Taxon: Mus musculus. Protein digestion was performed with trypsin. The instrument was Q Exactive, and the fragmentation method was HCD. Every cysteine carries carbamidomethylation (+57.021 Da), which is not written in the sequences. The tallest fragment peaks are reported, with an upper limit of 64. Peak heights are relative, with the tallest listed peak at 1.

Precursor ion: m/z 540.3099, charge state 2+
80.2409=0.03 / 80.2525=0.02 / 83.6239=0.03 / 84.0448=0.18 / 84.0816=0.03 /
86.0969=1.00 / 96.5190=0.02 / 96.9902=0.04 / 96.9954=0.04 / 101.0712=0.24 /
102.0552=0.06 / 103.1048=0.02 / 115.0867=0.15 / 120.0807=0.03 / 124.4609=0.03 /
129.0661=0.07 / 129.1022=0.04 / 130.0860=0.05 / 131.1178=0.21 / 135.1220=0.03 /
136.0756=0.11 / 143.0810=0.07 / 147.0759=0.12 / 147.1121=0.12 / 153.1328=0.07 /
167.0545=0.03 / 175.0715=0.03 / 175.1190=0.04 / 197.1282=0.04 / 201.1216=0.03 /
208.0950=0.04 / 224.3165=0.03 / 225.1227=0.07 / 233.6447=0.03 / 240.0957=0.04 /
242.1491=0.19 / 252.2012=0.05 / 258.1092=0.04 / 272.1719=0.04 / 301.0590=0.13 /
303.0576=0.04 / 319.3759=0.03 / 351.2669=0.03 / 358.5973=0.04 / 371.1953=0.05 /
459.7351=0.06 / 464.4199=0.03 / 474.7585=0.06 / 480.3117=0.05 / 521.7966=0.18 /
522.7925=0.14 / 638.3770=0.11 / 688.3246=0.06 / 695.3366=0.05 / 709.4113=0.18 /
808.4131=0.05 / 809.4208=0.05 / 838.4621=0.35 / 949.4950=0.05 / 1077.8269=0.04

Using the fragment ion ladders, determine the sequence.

The neutral mass is 1078.605 Da for the 2+ precursor at m/z 540.3099.

With water plus a proton (19.018) as the starting point, the y ladder from the C-terminus reads:
y1 153.1328: +134.1150 = K(+6.02)
y2 252.2012: +99.0684 = V
y3 351.2669: +99.0657 = V
y4 480.3117: +129.0448 = E
y6 638.3770: +158.0653 = a mass that would fit A + S, or G + T
y7 709.4113: +71.0343 = A
y8 838.4621: +129.0508 = E
Delta (MH+ - last y): 241.15 = a mass that would fit L/I + Q

The b series is read from the N-terminus and starts from a proton (1.007):
b2 242.1491: +241.1418 = a mass that would fit L/I + Q
b3 371.1953: +129.0462 = E

So far the sequence reads (241.1418 Da)EA(158.0653 Da)EVVK[+6.0201], with masses in place of the unread parts.

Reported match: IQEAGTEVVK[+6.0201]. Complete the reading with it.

- IQ: calculated 241.143, observed 241.1418
- GT: calculated 158.069, observed 158.0653
The whole peptide comes to 1078.597 Da, against 1078.605 measured.

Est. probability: 99%
Peak labels:
153.13 → y1 +K[+6.0201]
252.20 → y2 +V
351.27 → y3 +V
480.31 → y4 +E
638.38 → y6 +GT
709.41 → y7 +A
838.46 → y8 +E
242.15 → b2 +IQ
371.20 → b3 +E
135.12 → y1-H2O
949.50 → y9-NH3
474.76 → y9-H2O(2+)
225.12 → b2-NH3
129.07 → int. AG
240.10 → int. QE-H2O
258.11 → int. QE
84.04 → imm(E-H2O)
86.10 → imm(L/I)
101.07 → imm(Q)
102.06 → imm(E)